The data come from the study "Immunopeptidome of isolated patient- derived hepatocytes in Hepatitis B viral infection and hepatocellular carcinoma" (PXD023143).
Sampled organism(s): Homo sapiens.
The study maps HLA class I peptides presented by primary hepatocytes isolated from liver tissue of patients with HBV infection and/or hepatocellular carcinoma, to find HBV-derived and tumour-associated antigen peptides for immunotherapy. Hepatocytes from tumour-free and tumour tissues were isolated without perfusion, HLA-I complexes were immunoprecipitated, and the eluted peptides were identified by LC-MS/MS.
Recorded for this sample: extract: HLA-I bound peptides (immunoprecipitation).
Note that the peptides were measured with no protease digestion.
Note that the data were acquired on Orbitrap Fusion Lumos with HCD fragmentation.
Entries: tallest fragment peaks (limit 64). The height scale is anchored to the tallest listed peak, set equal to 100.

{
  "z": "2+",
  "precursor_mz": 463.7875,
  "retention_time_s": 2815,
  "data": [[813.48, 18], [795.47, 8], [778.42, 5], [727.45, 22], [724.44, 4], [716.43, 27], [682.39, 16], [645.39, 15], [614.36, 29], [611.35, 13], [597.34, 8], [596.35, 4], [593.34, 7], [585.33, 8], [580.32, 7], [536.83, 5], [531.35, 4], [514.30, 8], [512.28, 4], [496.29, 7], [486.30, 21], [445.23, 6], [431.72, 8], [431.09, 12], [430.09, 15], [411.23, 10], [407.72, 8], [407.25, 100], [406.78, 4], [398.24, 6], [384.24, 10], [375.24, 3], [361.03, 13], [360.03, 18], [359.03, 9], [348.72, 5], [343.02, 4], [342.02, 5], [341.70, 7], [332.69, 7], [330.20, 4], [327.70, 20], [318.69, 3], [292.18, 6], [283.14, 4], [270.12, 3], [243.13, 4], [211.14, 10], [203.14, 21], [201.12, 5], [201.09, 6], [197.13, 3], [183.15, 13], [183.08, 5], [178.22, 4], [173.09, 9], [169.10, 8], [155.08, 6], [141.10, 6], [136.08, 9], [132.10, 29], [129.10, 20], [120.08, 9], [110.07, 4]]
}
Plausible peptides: {"LPANKTVAL": "98%"}
Monoisotopic mass: 925.5597 Da | Precursor mass error: +0.8 ppm | Share of listed intensity explained: 41% | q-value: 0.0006 | Taxon: Homo sapiens | Observed mass: 925.560 Da | Stretches of unproven order: K5-V7
Matched peaks:
mz,ion
132.10,y1+
183.15,a2+
203.14,y2+
211.14,b2+
283.14,internal PAN
398.24,b8++
407.25,y8++
411.23,internal PANK
512.28,internal PANKT
531.35,y5+
611.35,internal PANKTV
645.39,y6+
716.43,y7+
724.44,b7+
795.47,b8+
813.48,y8+